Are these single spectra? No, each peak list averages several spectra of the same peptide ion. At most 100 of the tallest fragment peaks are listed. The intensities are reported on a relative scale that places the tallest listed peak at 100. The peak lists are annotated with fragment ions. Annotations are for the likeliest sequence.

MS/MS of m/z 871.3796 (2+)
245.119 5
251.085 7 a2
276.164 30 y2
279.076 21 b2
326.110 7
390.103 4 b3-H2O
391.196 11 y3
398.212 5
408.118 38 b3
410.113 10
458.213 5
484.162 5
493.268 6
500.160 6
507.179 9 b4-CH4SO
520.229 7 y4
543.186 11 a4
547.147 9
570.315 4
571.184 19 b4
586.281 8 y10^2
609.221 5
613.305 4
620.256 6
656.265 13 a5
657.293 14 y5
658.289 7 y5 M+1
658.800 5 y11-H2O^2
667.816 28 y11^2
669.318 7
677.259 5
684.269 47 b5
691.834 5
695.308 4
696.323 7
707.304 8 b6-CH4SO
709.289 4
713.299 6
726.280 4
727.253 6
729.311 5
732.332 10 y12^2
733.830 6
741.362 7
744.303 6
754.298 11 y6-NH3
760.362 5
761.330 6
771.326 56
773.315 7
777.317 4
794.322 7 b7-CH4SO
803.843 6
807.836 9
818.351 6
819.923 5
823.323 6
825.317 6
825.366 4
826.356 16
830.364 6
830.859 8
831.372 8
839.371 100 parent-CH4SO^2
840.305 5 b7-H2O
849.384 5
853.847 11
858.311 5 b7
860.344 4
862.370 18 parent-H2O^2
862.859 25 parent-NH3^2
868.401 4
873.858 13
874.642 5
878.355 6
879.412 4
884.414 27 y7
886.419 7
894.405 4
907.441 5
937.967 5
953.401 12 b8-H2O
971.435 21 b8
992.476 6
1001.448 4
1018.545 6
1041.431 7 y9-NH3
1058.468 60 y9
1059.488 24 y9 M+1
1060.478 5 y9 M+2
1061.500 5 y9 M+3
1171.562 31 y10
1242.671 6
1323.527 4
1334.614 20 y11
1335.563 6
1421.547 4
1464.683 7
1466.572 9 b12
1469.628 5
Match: M(ox)MEYLSSLNHEDTR [0.60]; alternatively MM(ox)EYLSSLNHEDTR [0.40]
The site of the modification is ambiguous.

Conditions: The sample originates from Zea mays. The fragments were produced by CID.